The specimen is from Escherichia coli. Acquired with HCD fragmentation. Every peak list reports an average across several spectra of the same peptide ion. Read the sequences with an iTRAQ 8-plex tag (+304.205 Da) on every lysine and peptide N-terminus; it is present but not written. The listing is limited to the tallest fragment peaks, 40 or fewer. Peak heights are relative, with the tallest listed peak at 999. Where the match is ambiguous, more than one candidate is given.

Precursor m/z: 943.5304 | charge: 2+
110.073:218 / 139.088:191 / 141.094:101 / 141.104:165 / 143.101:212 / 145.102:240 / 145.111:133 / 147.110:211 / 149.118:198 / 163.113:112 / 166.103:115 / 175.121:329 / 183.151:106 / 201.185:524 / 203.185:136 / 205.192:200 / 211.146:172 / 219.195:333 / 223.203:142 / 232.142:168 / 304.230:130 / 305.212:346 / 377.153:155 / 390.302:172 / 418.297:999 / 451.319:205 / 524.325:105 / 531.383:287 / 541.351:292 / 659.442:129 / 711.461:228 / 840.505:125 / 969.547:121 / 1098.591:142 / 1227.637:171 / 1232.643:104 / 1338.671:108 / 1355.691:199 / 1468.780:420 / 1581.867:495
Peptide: LLQEEEEGLPLVGR
How sure: 0.99
Modifications: only the fixed ones | Chemical formula: C76[13C]7H140N21[15N]O27 | Bond coverage: 11 of 13 | Organism: Escherichia coli | Order not shown by the fragments: P10-V12
Assigned peaks:
| m/z | ion |
|---|---|
| 175.121 | y1 |
| 183.151 | internal LP-CO |
| 211.146 | internal LP |
| 232.142 | y2 |
| 305.212 | intact tag |
| 390.302 | a1 |
| 418.297 | b1 |
| 524.325 | y5-NH3 |
| 531.383 | b2 |
| 541.351 | y5 |
| 659.442 | b3 |
| 711.461 | y7 |
| 840.505 | y8 |
| 969.547 | y9 |
| 1098.591 | y10 |
| 1227.637 | y11 |
| 1232.643 | b8 |
| 1338.671 | y12-NH3 |
| 1355.691 | y12 |
| 1468.780 | y13 |